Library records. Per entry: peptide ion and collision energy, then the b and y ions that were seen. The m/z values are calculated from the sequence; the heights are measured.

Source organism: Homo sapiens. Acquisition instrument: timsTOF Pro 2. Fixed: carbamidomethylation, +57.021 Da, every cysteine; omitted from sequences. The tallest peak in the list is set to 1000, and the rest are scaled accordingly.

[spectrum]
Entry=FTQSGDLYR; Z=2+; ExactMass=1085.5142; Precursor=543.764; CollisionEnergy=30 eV
338.182	166 [y2]
451.266	194 [y3]
521.235	353 [b5]
566.293	69 [y4]
623.315	336 [y5]
636.262	35 [b6]
710.347	1000 [y6]
838.405	374 [y7]
912.410	187 [b8]
939.453	177 [y8]

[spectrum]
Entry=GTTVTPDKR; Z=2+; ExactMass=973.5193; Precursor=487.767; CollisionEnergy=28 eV
260.124	292 [b3]
303.214	372 [y2]
359.193	133 [b4]
418.241	136 [y3]
460.240	229 [b5]
515.294	402 [y4]
616.341	1000 [y5]
715.410	665 [y6]
800.415	106 [b8]
816.457	186 [y7]

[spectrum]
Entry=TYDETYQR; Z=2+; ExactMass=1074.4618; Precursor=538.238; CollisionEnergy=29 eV
265.118	68 [b2]
380.145	76 [b3]
466.241	80 [y3]
509.188	65 [b4]
567.289	181 [y4]
696.331	137 [y5]
773.299	21 [b6]
811.358	1000 [y6]
974.421	62 [y7]

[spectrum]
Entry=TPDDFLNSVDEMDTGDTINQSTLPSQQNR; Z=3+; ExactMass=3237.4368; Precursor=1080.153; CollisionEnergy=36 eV
417.220	242 [y3]
636.818	1000 [y11^2]
693.360	232 [y12^2]
729.364	958 [y6]
803.357	600 [b7]
842.448	979 [y7]
943.496	105 [y8]
1030.528	874 [y9]
1125.501	663 [y20^2]
1218.551	253 [y22^2]
1272.629	221 [y11]
1405.649	126 [y25^2]